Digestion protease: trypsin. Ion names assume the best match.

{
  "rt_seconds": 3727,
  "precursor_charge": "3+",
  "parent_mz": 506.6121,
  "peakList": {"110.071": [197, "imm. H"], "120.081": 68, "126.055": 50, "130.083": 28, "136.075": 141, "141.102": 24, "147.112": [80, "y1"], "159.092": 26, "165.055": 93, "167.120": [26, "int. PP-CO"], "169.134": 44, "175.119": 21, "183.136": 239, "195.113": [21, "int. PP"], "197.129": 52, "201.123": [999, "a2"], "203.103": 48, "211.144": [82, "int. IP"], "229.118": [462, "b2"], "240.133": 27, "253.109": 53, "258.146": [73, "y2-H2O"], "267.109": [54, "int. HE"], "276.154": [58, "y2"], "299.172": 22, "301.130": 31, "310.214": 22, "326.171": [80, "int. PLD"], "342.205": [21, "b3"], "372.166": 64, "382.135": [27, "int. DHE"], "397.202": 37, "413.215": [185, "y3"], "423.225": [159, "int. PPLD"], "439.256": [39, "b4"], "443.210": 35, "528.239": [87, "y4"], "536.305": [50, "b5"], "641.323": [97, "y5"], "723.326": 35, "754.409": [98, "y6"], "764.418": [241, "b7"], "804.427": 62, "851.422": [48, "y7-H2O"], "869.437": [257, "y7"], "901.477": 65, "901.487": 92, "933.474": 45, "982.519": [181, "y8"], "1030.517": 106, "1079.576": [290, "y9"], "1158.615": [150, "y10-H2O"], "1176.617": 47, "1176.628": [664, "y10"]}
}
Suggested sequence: DLIPPLDILDHEK
Chance of being right: 0.99
Other candidates: n/a
Intensity explained: 75%; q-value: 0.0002; Neutral mass: 1516.814 Da; Stretches of unproven order: D1-L2